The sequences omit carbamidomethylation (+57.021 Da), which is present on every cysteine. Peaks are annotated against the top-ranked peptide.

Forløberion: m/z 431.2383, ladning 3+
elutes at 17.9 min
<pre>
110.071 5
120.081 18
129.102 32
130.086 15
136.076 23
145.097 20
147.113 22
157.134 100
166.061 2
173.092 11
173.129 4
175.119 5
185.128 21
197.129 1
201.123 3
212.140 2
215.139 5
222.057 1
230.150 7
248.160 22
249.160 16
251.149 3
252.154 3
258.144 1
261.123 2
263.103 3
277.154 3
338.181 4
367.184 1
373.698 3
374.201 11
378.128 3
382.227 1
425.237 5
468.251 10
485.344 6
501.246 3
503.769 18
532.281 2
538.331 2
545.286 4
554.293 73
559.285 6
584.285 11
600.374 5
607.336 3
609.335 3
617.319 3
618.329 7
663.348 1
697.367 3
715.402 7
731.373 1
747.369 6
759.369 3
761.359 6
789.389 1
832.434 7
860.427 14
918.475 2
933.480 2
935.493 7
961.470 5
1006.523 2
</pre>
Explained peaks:
| m/z | ion |
|---|---|
| 147.113 | y1 |
| 248.160 | y2 |
| 382.227 | y6(2+) |
| 935.493 | y8 |
| 468.251 | y8(2+) |
| 1006.523 | y9 |
| 503.769 | y9(2+) |
| 554.293 | y10(2+) |
| 185.128 | b2 |
| 129.102 | y1-H2O |
| 130.086 | y1-NH3 |
| 230.150 | y2-H2O |
| 918.475 | y8-NH3 |
| 545.286 | y10-H2O(2+) |
| 157.134 | a2 |
| 425.237 | precursor-H2O(3+) |
| 145.097 | internal-TA-CO |
| 173.092 | internal-TA |
| 173.129 | internal-VT-CO |
| 197.129 | internal-IT-H2O |
| 201.123 | internal-VT |
| 215.139 | internal-IT |
| 261.123 | internal-PY |
| 136.076 | Y immonium |
Sequence: AITAGDRPYVTK - secure
PTMs: none | Matched intensity: 68% | Backbone bonds with an ion: 6 of 11 | Species: Psylliodes chrysocephalus | Order taken from the database: A1-I2, G5-D6, R7-V10

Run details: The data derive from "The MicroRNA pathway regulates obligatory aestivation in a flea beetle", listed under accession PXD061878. The sample was prepared from Psylliodes chrysocephalus. Recorded for this sample: material: whole body, adult females (pool of 4). Enzymatic digestion was performed using trypsin. Fragmentation: HCD; instrument: Q Exactive.